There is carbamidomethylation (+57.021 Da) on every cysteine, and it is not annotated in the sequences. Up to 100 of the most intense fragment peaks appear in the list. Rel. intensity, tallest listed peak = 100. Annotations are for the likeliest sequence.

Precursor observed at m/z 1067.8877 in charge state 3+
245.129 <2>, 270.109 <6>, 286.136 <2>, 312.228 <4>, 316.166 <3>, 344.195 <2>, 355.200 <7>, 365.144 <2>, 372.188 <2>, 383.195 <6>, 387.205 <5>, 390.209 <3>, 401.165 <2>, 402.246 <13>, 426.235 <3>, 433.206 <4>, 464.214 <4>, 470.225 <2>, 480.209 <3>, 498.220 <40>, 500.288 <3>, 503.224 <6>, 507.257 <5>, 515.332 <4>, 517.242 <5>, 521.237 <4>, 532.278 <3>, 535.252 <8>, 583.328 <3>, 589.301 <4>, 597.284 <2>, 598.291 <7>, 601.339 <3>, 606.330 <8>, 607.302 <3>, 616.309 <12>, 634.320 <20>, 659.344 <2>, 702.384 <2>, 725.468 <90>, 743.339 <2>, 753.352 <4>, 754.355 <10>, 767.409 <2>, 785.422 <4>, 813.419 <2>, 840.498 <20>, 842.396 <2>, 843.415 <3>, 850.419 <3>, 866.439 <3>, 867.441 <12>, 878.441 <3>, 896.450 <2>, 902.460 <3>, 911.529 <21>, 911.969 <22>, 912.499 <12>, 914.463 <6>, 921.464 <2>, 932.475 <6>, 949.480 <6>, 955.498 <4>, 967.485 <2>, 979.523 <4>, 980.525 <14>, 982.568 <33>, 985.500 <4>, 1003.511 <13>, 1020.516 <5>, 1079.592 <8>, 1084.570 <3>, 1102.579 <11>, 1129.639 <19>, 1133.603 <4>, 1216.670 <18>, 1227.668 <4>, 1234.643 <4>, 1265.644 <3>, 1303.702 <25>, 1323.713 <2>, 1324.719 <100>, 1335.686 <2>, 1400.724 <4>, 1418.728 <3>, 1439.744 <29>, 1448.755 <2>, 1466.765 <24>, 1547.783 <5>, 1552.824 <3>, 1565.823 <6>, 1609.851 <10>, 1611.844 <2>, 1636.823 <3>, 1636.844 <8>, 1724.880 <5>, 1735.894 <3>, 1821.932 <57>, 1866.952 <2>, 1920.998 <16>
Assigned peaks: 402.246 (y4+) | 515.332 (y5+ +I) | 725.468 (y7+ +PL) | 840.498 (y8+ +D) | 911.529 (y9+ +A) | 982.568 (y10+ +A) | 1129.639 (y11+ +F) | 1216.670 (y12+ +S) | 1303.702 (y13+ +S) | 1466.765 (y14+ +Y) | 1565.823 (y15+ +V) | 1866.952 (y18+ +TEA) | 372.188 (b5+) | 535.252 (b6+ +Y) | 634.320 (b7+ +V) | 878.441 (b9+ +PF) | 949.480 (b10+ +A) | 1020.516 (b11+ +A) | 1133.603 (b12+ +L) | 1234.643 (b13+ +T) | 1335.686 (b14+ +T) | 1636.823 (b17+ +TEA) | 1735.894 (b18+ +V) | 1448.755 (y14-H2O+) | 517.242 (b6-H2O+) | 616.309 (b7-H2O+) | 1418.728 (b15-H2O+) | 1547.783 (b16-H2O+) | 344.195 (a5+) | 507.257 (a6+) | 245.129 (int PF) | 316.166 (int PFA) | 365.144 (int SGGY) | 387.205 (int PFAA) | 500.288 (int PFAAL) | 601.339 (int PFAALT)
Call: GLSGGYVPFAALTTTEAVYSSFAADPLIGGLR
How sure: confident
Calculated monoisotopic mass: 3200.6394 Da
Mass error: +0.6 ppm
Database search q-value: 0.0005
Observed mass: 3200.641 Da
Order not shown by the fragments: G1-G5, P8-F9, T15-A17, P26-L27, G29-R32

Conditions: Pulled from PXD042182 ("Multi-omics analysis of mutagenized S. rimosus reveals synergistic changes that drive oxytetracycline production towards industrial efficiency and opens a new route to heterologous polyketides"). Biological source: Streptomyces rimosus subsp. rimosus. Sample conditions: material: cells. The digest was prepared with trypsin. Measured on Q Exactive HF. Fragments with a clear isotope pattern were recalculated as singly charged ions.